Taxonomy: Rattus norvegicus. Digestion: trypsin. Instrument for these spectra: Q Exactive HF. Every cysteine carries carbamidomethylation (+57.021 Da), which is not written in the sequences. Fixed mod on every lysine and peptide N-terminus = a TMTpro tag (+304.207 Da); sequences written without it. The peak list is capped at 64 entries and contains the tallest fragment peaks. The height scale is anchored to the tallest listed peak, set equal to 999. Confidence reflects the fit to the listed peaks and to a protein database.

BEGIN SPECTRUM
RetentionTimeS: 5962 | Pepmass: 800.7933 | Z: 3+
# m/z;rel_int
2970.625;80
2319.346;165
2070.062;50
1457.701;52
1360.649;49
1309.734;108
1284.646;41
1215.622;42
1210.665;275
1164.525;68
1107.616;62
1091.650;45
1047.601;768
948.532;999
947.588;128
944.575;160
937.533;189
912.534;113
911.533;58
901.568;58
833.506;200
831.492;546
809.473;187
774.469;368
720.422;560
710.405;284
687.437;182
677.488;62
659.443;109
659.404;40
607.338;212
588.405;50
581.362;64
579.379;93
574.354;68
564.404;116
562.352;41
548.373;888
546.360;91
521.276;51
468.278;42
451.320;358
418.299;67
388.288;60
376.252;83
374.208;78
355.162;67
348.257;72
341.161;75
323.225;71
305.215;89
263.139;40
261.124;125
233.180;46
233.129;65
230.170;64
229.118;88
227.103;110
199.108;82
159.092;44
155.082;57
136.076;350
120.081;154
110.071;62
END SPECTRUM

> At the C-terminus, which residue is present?
Lysine [K].

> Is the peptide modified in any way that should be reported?
Nope.

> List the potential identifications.
STGGILDVYVFLGPEPK
Assignment confidence: high

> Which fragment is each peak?
imm F (120.08); imm Y (136.08); GP internal (155.08); PE-CO internal (199.11); PE internal (227.10); LD internal (229.12); VY internal (263.14); intact tag (305.22); y(1) (451.32); y(2) (548.37); b(4) (607.34); y(3)-H2O (659.40); b(5) (720.42); y(4) (774.47); y(5) (831.49); b(6) (833.51); y(6) (944.58); b(7) (948.53); b(8) (1047.60); y(7) (1091.65); b(9) (1210.67); b(10) (1309.73)
Further peaks fit a co-eluting peptide: YLEVQYDCVPYIFVCPGTLQK/4 at m/z 800.92, with y(2) (579.38); b(2) (581.36); b(3) (710.41); b(4) (809.47); b(5) (937.53); y(6) (947.59); y(7) (1107.62); b(7) (1215.62)